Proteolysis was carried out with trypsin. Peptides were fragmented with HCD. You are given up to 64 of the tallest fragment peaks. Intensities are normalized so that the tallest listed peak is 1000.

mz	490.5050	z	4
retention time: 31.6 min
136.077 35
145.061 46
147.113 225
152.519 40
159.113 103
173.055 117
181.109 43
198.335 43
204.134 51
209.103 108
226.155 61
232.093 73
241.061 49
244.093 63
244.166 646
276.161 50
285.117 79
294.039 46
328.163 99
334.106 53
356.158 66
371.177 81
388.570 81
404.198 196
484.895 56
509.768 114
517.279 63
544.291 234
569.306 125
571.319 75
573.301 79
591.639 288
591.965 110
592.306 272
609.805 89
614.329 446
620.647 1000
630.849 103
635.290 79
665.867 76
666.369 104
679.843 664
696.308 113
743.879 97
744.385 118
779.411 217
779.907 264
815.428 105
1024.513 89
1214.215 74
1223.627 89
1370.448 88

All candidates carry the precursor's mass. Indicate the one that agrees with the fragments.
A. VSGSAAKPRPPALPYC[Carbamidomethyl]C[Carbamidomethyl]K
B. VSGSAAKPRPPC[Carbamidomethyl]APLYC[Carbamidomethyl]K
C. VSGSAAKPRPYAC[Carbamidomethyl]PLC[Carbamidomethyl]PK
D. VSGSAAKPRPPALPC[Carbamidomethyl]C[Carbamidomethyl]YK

C: VSGSAAKPRPYAC[Carbamidomethyl]PLC[Carbamidomethyl]PK.

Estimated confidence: 99%
Peak annotations: 147.11 [y1], 244.17 [y2], 404.20 [y3], 517.28 [y4], 614.33 [y5], 679.84 [y11^2], 743.88 [y12^2], 779.41 [y13^2], 591.64 [y16^3], 620.65 [y17^3], 226.16 [y2-H2O], 159.11 [a2], 145.06 [internal SG], 232.09 [internal SGS], 371.18 [internal C[Carbamidomethyl]PL], 136.08 [imm(Y)], 744.39 [y12^2 M+1], 779.91 [y13^2 M+1]